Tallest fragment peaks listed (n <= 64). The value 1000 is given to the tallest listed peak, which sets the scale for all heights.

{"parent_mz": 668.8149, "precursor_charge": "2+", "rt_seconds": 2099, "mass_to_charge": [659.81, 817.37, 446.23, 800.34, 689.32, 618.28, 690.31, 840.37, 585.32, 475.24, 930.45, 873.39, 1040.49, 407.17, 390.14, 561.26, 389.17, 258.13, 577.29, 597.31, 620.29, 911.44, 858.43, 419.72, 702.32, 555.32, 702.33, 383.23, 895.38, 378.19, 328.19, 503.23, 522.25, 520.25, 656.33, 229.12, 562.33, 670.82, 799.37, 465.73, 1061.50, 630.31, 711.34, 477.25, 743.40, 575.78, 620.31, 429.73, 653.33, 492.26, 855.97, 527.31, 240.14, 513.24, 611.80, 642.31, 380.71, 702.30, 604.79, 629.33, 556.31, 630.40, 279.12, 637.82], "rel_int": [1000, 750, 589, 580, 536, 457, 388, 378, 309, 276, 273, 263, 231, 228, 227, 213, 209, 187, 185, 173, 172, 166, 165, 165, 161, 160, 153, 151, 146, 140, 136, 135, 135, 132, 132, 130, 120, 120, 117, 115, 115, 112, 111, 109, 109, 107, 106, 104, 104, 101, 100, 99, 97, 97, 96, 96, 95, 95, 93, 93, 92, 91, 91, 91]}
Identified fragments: precursor-H2O++ at 659.81, y8+ at 817.37, y4+ at 446.23, y8-NH3+ at 800.34, y7+ at 689.32, y6+ at 618.28, y9+ at 930.45, b8-H2O+ at 873.39, b3+ at 407.17, b3-NH3+ at 390.14, y5+ at 561.26, b3-H2O+ at 389.17, b2-H2O+ at 258.13, b6-NH3+ at 702.33, b4-NH3+ at 503.23, y10-H2O++ at 522.25, y8-H2O+ at 799.37, y9++ at 465.73, y10+ at 1061.50, b5-H2O+ at 630.31, y11++ at 604.79
Matches:
#1 QFMIQAGDPDSK, probability 99%
Formula: C57H89N15O20S
Precursor mass error: +1.8 ppm
Residues whose order the peaks leave open: P9-K12

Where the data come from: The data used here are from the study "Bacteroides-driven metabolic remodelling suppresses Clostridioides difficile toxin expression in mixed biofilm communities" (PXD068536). In terms of species, the sample is from Phocaeicola dorei CL02T00C15. Sample details: strain: CL02T00C15; medium: SAB+ broth. Proteolytic enzyme: trypsin. Acquisition instrument: timsTOF Pro.